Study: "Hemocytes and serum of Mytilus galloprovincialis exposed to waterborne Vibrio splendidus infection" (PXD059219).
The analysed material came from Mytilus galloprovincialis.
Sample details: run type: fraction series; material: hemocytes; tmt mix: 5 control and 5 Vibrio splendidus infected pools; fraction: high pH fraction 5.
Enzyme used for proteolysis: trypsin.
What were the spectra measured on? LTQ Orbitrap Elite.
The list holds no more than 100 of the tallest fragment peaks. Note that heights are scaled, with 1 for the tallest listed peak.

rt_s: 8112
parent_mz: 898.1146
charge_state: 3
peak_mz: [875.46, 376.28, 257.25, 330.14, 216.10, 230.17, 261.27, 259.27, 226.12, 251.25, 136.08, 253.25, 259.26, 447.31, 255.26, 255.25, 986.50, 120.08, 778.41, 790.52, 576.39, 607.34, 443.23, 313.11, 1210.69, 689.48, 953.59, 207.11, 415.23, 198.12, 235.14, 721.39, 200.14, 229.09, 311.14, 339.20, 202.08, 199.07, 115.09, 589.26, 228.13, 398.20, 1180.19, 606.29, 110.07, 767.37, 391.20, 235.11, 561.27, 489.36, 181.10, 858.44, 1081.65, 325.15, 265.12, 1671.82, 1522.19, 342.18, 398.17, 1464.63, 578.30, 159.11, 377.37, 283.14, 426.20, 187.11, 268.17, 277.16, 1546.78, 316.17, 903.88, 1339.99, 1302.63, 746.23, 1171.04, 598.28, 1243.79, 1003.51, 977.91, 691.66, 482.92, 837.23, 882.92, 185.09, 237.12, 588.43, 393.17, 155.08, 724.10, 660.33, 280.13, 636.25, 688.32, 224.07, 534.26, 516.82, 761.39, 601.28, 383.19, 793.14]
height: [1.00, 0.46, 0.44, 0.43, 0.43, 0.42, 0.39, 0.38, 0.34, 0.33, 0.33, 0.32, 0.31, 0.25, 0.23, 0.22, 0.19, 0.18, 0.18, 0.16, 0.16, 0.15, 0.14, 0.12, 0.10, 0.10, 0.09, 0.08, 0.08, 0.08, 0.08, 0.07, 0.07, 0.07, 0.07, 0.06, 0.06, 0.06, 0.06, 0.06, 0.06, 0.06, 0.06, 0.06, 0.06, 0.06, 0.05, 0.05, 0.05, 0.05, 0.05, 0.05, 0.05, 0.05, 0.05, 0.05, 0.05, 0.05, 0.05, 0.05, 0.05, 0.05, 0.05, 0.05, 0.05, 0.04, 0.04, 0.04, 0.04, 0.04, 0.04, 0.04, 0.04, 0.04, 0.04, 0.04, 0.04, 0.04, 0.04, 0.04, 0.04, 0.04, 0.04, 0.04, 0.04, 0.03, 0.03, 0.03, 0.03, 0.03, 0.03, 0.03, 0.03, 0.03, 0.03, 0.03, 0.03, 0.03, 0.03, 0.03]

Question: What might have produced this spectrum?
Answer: TNNLYVVSFYTSNSVQPGNC(cam)AK(tmt)
Probability: 99%

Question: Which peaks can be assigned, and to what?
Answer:
ion	m/z
y6	875.46
y1	376.28
b3	330.14
b2	216.10
tag ion	230.17
Y immonium	136.08
y2	447.31
y7-NH3	986.50
F immonium	120.08
y5	778.41
y3	607.34
b4	443.23
b3-NH3	313.11
a4	415.23
y4	721.39
b2-NH3	199.07
b5-NH3	589.26
b5	606.29
int. NLY	391.20
y6-NH3	858.44
int. NNL	342.18
int. SFY	398.17
a5	578.30
b4-NH3	426.20
b11	1302.63
y7	1003.51
b6-NH3	688.32
y5-NH3	761.39